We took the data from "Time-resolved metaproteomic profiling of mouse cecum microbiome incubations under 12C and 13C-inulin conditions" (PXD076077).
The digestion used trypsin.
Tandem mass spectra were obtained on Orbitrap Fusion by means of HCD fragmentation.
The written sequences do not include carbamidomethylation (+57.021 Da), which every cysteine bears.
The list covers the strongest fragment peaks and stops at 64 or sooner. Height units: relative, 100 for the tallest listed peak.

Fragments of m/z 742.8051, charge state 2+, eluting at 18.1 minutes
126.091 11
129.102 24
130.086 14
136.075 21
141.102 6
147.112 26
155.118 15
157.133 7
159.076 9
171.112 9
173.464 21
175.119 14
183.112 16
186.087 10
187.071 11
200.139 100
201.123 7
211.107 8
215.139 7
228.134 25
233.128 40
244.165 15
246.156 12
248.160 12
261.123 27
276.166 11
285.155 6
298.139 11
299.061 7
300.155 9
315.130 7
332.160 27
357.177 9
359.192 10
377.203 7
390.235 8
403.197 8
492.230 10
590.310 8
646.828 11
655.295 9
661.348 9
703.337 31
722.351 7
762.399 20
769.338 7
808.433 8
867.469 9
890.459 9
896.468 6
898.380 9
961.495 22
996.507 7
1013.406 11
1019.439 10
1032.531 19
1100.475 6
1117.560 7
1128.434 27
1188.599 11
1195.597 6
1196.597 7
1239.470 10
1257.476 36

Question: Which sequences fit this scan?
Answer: NLEDDENYDETK
Confidence in the match: high

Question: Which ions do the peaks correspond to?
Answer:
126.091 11 n/a
129.102 24 y1-H2O
130.086 14 y1-NH3
136.075 21 imm(Y)
141.102 6 n/a
147.112 26 y1
155.118 15 n/a
157.133 7 n/a
159.076 9 n/a
171.112 9 n/a
173.464 21 n/a
175.119 14 n/a
183.112 16 n/a
186.087 10 n/a
187.071 11 n/a
200.139 100 a2
201.123 7 n/a
211.107 8 b2-NH3
215.139 7 n/a
228.134 25 b2
233.128 40 n/a
244.165 15 n/a
246.156 12 n/a
248.160 12 y2
261.123 27 n/a
276.166 11 n/a
285.155 6 n/a
298.139 11 n/a
299.061 7 n/a
300.155 9 n/a
315.130 7 n/a
332.160 27 n/a
357.177 9 b3
359.192 10 y3-H2O
377.203 7 y3
390.235 8 n/a
403.197 8 n/a
492.230 10 y4
590.310 8 n/a
646.828 11 n/a
655.295 9 y5
661.348 9 n/a
703.337 31 n/a
722.351 7 n/a
762.399 20 n/a
769.338 7 y6
808.433 8 n/a
867.469 9 n/a
890.459 9 n/a
896.468 6 n/a
898.380 9 y7
961.495 22 n/a
996.507 7 n/a
1013.406 11 y8
1019.439 10 n/a
1032.531 19 n/a
1100.475 6 n/a
1117.560 7 n/a
1128.434 27 y9
1188.599 11 n/a
1195.597 6 n/a
1196.597 7 n/a
1239.470 10 y10-H2O
1257.476 36 y10